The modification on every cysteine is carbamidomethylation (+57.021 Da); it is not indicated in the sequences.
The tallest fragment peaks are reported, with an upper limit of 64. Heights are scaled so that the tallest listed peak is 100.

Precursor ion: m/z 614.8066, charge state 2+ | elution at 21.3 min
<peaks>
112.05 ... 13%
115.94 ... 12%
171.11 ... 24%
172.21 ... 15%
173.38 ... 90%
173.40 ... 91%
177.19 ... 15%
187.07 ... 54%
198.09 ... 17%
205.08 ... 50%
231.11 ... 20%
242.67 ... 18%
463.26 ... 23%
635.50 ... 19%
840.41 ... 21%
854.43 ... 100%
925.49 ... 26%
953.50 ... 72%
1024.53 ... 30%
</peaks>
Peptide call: LGEAKPEEVADA (90%)
PTMs: none
Backbone bonds with an ion: 4 of 11
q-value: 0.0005
Source protein: Pyruvate dehydrogenase E1 component (aceE, A0A0D8FY29)
Protein positions: 937-948
Organism: Ferrimicrobium acidiphilum
Specificity: one end was not made by the enzyme
Order not fixed by the main ion series: L1-G2, E3-E8, D11-A12
Identified fragments: 854.43: b8+; 953.50: b9+; 187.07: y2-H2O+; 205.08: y2+; 1024.53: b10+; 171.11: b2+; 840.41: y8-H2O+

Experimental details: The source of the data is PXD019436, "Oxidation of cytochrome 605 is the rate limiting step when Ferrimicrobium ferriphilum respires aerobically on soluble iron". The sample analysed here came from Ferrimicrobium acidiphilum DSM 19497. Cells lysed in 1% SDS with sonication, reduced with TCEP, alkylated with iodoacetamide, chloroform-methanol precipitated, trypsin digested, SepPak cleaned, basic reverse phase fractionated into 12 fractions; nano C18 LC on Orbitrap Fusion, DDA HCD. Recorded for this sample: run type: fraction series; strain: DSM 19497; material: cells; fraction: basic reverse phase fraction 11. The sample was digested using trypsin. MS2 spectra: HCD, acquired on Orbitrap Fusion.